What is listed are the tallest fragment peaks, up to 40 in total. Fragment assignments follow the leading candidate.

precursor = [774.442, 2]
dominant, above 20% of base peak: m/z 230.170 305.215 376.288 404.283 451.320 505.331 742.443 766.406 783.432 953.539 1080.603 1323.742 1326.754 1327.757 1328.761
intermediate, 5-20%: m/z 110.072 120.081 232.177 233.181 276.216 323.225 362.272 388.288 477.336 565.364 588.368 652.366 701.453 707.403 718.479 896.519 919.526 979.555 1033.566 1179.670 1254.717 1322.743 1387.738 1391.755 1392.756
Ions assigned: 451.320 -> y1; 565.364 -> y2; 783.432 -> y3; 896.519 -> y4; 404.283 -> b1; 505.331 -> b2; 652.366 -> b3; 766.406 -> y3-17; 979.555 -> y5-64; 1080.603 -> y6-64; 588.368 -> b3-64; 701.453 -> b4-64; 919.526 -> b5-64; 1033.566 -> b6-64; 376.288 -> a1; 477.336 -> a2; 742.443 -> p-64^2; 305.215 -> whole tag
Top candidate: [TMTpro]-VTM[Oxidation]LW[Dioxidation]NK[TMTpro]
Match confidence: 0.90
PTMs: a TMTpro tag on the N-terminus, oxidation on M3, dioxidation on W5 and a TMTpro tag on K7
Monoisotopic mass: 1546.8674 Da
Backbone bonds with an ion: 6 of 6
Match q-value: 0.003
Source protein: Eukaryotic translation initiation factor 2A (EIF2A, Q9BY44)
Organism: Homo sapiens

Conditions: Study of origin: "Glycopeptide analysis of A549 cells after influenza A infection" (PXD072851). Proteins were subjected to digestion with trypsin. Fragmentation: HCD.